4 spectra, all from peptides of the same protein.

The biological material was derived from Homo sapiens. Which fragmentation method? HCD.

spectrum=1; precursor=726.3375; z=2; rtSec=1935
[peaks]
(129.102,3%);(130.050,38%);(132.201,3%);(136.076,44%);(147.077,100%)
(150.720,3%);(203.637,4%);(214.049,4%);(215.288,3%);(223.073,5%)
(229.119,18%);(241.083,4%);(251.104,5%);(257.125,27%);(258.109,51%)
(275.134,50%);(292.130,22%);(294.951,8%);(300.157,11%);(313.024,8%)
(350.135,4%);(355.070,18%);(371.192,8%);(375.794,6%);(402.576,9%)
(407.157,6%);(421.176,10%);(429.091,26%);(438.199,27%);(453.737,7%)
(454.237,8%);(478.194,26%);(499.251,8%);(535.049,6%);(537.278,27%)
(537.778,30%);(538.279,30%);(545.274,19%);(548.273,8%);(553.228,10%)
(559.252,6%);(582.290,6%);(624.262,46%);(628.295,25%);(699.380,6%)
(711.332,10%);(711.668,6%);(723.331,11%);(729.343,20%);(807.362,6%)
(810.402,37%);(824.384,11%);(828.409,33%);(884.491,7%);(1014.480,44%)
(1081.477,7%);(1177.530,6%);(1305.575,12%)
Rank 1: VEAAQETVADYQQ
ID confidence: high
Fragment ions: y1-NH3 at 130.050; immonium Y at 136.076; y1 at 147.077; b2 at 229.119; y2-H2O at 257.125; y2-NH3 at 258.109; y2 at 275.134; internal-YQ at 292.130; b3 at 300.157; internal-ADY at 350.135; b4 at 371.192; internal-DYQ at 407.157; y3-NH3 at 421.176; y3 at 438.199; internal-ADYQ at 478.194; b5 at 499.251; y4 at 553.228; y5 at 624.262; b6 at 628.295; b7-H2O at 711.332; y6 at 723.331; b7 at 729.343; y7-NH3 at 807.362; b8-H2O at 810.402; y7 at 824.384; b8 at 828.409; b10 at 1014.480; y9 at 1081.477; b11 at 1177.530; b12 at 1305.575

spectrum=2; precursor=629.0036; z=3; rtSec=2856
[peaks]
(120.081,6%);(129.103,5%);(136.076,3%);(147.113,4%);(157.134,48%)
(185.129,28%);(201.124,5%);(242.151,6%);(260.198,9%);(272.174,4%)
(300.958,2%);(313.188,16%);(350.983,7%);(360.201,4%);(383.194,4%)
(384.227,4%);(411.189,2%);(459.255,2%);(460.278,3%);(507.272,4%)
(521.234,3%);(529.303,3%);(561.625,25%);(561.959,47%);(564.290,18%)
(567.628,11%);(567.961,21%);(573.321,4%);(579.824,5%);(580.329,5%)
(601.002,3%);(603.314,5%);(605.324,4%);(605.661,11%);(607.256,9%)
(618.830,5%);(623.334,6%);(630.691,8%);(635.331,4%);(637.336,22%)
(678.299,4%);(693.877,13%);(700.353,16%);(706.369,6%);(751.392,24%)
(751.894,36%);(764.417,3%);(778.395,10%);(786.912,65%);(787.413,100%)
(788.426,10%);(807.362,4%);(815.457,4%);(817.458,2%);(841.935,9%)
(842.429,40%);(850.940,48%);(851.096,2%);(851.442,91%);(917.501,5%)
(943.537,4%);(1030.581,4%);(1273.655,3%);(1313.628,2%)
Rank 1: ALQADIDQLEAEKAELK
ID confidence: high
Fragment ions: y1-H2O at 129.103; y1 at 147.113; a2 at 157.134; b2 at 185.129; internal-LQ at 242.151; y2 at 260.198; b3 at 313.188; b4 at 384.227; y8++ at 459.255; y4 at 460.278; y15+++ at 567.628; y15+++ iso1 at 567.961; y10++ at 579.824; y10++ iso1 at 580.329; y16+++ at 605.324; precursor-NH3+++ at 623.334; y11++ at 637.336; y12++ at 693.877; y13++ at 751.392; y13++ iso1 at 751.894; y14-NH3++ at 778.395; y14++ at 786.912; y14++ iso1 at 787.413; y15-H2O++ at 841.935; y15-NH3++ at 842.429; y15++ at 850.940; y15++ iso1 at 851.442; y8 at 917.501; y9 at 1030.581

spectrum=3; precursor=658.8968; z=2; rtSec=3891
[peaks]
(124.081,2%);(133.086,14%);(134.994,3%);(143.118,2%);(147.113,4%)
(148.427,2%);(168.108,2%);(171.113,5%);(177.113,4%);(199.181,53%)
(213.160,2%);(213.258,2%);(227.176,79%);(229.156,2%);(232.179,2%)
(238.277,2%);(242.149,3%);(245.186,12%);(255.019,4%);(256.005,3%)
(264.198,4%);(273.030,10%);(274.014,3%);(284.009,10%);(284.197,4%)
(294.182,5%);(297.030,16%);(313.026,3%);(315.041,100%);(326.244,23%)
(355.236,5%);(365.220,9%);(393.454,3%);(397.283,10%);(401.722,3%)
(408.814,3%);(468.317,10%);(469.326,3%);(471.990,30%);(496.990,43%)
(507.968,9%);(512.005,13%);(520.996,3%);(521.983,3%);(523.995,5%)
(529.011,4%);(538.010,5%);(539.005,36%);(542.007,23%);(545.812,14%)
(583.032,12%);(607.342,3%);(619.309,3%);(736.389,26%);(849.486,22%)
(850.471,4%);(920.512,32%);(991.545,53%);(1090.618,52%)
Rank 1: LLVAALEELAFK
ID confidence: high
Fragment ions: internal-VA-CO at 143.118; y1 at 147.113; internal-VA at 171.113; a2 at 199.181; internal-LV at 213.160; b2 at 227.176; internal-VAA at 242.149; internal-LVA at 284.197; y2 at 294.182; b3 at 326.244; internal-LVAA at 355.236; y3 at 365.220; b4 at 397.283; b5 at 468.317; y10++ at 545.812; y5 at 607.342; y6 at 736.389; y8 at 920.512; y9 at 991.545; y10 at 1090.618

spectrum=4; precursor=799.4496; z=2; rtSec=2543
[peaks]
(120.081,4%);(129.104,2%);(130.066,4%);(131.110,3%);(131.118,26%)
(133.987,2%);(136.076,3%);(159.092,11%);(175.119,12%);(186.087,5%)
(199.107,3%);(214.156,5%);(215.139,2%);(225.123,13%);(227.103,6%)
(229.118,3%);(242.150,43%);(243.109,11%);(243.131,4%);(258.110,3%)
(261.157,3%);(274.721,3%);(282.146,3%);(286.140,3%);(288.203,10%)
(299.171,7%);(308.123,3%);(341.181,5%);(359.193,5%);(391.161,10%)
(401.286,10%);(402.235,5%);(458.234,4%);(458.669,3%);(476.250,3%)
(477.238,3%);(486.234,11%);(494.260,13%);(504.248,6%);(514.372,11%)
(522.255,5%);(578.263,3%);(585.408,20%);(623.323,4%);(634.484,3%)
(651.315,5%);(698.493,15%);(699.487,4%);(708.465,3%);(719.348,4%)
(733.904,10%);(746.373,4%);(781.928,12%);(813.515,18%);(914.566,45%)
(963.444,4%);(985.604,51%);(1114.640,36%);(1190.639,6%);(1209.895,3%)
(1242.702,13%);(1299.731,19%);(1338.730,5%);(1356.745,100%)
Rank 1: LQGGQEATDIALLLR
ID confidence: high
Fragment ions: y1 at 175.119; internal-QG at 186.087; a2 at 214.156; b2-NH3 at 225.123; internal-DI at 229.118; b2 at 242.150; internal-QGG at 243.109; internal-QE at 258.110; b3-NH3 at 282.146; y2 at 288.203; b3 at 299.171; y3 at 401.286; y4 at 514.372; y5 at 585.408; y6 at 698.493; y14-H2O++ at 733.904; y7 at 813.515; y8 at 914.566; y9 at 985.604; y10 at 1114.640; y11 at 1242.702; y12 at 1299.731; y13-H2O at 1338.730; y13 at 1356.745

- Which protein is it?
  Dynactin subunit 1 (DCTN1, Q14203).

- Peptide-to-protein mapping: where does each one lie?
  VEAAQETVADYQQ (503-515), LQGGQEATDIALLLR (771-785), LLVAALEELAFK (861-872), ALQADIDQLEAEKAELK (1018-1034).

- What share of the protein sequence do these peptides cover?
  The peptides include 57 of the 1278 residues of the protein (4%).